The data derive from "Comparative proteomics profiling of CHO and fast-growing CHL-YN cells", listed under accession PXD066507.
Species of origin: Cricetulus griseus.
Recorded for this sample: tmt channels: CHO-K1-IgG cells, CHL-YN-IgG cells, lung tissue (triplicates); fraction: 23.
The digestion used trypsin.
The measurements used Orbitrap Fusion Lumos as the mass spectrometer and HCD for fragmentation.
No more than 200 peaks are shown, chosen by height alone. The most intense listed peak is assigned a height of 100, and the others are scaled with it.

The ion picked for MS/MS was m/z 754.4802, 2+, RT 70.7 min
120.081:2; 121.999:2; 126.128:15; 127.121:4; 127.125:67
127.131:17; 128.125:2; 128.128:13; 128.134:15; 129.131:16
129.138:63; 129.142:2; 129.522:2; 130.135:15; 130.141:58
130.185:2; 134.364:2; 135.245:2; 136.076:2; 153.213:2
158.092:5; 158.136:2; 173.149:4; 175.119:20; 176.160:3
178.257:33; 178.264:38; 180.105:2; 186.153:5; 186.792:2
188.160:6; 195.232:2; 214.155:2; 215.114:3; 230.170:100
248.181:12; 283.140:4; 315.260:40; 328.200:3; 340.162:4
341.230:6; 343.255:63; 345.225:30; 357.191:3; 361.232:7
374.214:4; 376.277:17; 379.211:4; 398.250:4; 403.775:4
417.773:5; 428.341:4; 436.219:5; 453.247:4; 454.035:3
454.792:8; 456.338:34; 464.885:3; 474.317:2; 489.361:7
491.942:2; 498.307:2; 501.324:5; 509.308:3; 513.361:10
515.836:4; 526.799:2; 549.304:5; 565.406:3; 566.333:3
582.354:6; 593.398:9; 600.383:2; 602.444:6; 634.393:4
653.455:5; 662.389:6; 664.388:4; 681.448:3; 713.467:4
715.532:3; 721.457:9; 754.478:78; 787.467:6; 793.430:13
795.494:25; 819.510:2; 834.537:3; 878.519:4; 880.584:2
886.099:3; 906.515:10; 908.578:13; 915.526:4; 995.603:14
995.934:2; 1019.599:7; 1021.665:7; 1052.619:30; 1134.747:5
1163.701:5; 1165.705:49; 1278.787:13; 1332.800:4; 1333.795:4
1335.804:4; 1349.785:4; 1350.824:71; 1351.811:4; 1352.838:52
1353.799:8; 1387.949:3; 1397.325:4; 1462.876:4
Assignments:
- 230.170: tag ion
- 754.478: prec(2+)
- 127.125: tag reporter
- 129.138: tag reporter
- 343.255: b1
- 130.141: tag reporter
- 1165.705: y11
- 315.260: a1
- 456.338: b2
- 1052.619: y10
- 795.494: b6
- 175.119: y1
- 127.131: tag reporter
- 129.131: tag reporter
- 126.128: tag reporter
- 130.135: tag reporter
- 128.134: tag reporter
- 995.603: y9
- 128.128: tag reporter
- 908.578: b7
- 513.361: b3
- 1021.665: b8
- 158.092: y1-NH3
- 1134.747: b9
- 653.455: a5
- 374.214: y3
- 428.341: a2
- 283.140: int. PAN
- 340.162: int. GPAN
- 713.467: y6
- 127.121: tag reporter
- 357.191: y3-NH3
- 681.448: b5
- 509.308: int. PANLL
- 880.584: a7
- 498.307: y9(2+)
- 600.383: y5
- 129.142: tag reporter
- 128.125: tag reporter
Leading candidate: (+229.16)-ILGPANLLLAQR
Match probability: 99%
Mods: a TMT 6/10/11-plex tag on the N-terminus
Molecular formula: C66[13C]4H123N18[15N]O17
Precursor error: +0.6 ppm
Intensity explained: 60%
Cleavages seen: 9 of 11
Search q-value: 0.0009
Measured neutral mass: 1506.946 Da
Residues whose order the peaks leave open: P4-A5, A10-Q11